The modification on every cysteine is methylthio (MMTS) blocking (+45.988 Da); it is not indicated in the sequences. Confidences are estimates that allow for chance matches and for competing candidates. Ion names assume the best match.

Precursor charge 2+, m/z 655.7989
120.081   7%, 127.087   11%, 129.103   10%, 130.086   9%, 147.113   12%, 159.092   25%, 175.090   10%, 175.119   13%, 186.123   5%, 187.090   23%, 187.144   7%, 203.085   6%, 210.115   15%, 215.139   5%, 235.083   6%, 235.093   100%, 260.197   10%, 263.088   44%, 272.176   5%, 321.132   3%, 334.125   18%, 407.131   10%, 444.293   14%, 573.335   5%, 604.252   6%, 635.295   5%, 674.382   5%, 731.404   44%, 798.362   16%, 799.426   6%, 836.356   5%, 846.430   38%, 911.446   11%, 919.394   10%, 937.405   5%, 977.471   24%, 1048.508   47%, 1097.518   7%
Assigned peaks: 175.119 [y1 +R]; 444.293 [y4 +GLV]; 573.335 [y5 +E]; 674.382 [y6 +T]; 731.404 [y7 +G]; 846.430 [y8 +D]; 977.471 [y9 +M]; 1048.508 [y10 +A]; 263.088 [b2 +CI]; 334.125 [b3 +A]; 235.093 [a2]; 175.090 [internal AM-CO]; 203.085 [internal AM]
Ranking: {"CIAMDGTEGLVR": "secure, 99%"}
Mods: only the fixed ones
Chemical formula: C52H91N15O18S3
Theoretical neutral mass: 1309.5829 Da
Matched intensity: 61%
Bonds covered: 8 of 11
Protein match: ATP synthase subunit beta, mitochondrial (atp-2, P46561)
Location: 119-130

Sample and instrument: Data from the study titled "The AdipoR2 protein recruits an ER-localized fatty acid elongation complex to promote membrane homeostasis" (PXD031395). Species in the dataset: Caenorhabditis elegans and Homo sapiens. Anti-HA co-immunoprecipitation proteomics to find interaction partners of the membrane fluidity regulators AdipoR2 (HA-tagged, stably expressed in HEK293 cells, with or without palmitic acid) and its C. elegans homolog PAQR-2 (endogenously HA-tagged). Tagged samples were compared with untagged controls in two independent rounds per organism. The peptides come from proteins digested with trypsin. Spectra were acquired by HCD fragmentation.